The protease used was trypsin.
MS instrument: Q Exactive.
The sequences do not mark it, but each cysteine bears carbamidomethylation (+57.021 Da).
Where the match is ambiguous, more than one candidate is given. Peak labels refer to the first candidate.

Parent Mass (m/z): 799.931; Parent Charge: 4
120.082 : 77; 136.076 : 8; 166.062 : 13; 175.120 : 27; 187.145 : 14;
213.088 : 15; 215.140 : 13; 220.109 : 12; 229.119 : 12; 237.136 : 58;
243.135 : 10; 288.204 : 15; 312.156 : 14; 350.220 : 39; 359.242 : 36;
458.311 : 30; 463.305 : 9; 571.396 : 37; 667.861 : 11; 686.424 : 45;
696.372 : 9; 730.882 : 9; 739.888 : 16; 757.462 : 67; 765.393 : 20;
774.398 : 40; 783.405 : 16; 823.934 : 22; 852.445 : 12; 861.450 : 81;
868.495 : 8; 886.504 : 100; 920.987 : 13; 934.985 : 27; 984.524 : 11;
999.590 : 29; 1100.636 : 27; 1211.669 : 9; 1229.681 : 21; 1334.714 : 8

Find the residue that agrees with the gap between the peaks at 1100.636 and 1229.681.
The peaks are 129.045 apart, matching glutamate (E) with residue mass 129.043.

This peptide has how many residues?
30 residues long.

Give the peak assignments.
175.120 y1
288.204 y2
359.242 y3
458.311 y4
571.396 y5
686.424 y6
757.462 y7
886.504 y8
999.590 y9
1100.636 y10
1229.681 y11
237.136 b2
350.220 b3
463.305 b4
1334.714 b12
667.861 b12++
696.372 b13++
739.888 b14++
783.405 b15++
861.450 b17++
934.985 b18++
984.524 b19++
868.495 y8-H2O
1211.669 y11-H2O
730.882 b14-H2O++
774.398 b15-H2O++
823.934 b16-H2O++
852.445 b17-H2O++
187.145 int LT-CO
215.140 int LT
229.119 int LD
243.135 int LE
120.082 immonium F

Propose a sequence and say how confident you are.
VHILTDGRDVLDGSSVGFVETLEADLVALR
Estimated confidence: near certain
Also possible: none found

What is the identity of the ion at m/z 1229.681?
The peak at m/z 1229.681 is assigned to y11, which represents the last 11 residues (ETLEADLVALR), charge 1+.

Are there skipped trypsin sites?
Yes, 1; the enzyme did not cut after R8.

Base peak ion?
m/z 886.504 is identified as y8, representing the last 8 residues (EADLVALR), charge 1+.

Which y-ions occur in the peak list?
y1, y2, y3, y4, y5, y6, y7, y8, y9, y10 and y11.